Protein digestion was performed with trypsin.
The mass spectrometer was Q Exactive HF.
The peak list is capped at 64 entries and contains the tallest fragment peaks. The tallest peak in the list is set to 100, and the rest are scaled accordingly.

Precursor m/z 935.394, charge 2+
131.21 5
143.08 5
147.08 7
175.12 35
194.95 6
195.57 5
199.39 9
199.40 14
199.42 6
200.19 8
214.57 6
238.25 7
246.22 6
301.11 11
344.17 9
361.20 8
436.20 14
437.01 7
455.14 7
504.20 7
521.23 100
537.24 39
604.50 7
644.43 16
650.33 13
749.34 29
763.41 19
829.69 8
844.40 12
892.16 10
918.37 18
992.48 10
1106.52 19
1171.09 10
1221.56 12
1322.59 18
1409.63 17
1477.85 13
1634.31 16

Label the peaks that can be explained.
537.24 = y4+, 175.12 = y1+, 763.41 = y6+, 1106.52 = y9+, 1322.59 = y11+, 1409.63 = y12+, 436.20 = y3+, 650.33 = y5+, 1221.56 = y10+, 301.11 = b3+, 992.48 = y8+

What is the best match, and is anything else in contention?
DGQC[Carbamidomethyl]STDNNDIITC[Carbamidomethyl]TR
Match confidence: probable